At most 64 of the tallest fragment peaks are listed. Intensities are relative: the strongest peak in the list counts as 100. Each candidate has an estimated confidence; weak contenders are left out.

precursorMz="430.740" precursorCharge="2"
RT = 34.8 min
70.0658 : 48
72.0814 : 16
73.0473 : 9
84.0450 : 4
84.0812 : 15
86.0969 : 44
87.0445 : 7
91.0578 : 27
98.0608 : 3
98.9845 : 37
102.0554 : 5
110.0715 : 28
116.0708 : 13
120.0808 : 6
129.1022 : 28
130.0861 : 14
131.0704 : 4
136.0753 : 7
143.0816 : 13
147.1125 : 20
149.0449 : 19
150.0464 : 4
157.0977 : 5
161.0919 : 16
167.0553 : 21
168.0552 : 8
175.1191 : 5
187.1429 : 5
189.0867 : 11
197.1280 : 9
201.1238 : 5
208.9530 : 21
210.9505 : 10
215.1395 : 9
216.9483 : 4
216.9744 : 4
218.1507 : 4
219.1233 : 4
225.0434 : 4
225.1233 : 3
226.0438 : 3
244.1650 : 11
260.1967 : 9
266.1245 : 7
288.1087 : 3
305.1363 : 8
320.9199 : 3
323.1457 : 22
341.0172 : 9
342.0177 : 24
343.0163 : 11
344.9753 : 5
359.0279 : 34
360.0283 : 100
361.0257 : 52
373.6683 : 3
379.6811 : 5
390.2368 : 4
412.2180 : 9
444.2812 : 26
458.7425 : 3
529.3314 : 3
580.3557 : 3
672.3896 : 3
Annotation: 147.1125 y1 +K; 260.1967 y2 +L; 444.2812 y4 +PS; 672.3896 y6 +LD; 189.0867 b2 +ST; 129.1022 y1-H2O; 130.0861 y1-NH3; 161.0919 a2; 70.0658 Imm-P; 84.0812 Imm-K-NH3; 86.0969 Imm-L/I
Peptide: STLDPSLK
Estimated probability: 0.95
Molecular formula: C37H65N9O14 | Monoisotopic mass: 859.4651 Da | Bond coverage: 4 of 7 | Source protein: Coiled-coil domain-containing protein 134 (Ccdc134, Q8C7V8) | Residues: 26-33 | Organism: Mus musculus

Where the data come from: This sample is of Mus musculus origin. The sample: strain: NRAS-mutated mouse melanoma cells; material: cultured melanoma cells; medium: HAM F-12 with 10% fetal bovine serum; extract: anti-ARAF immunoprecipitation, on-bead tryptic digest. Protease used: trypsin. The spectra come from Q Exactive HF-X, and fragmentation was by HCD.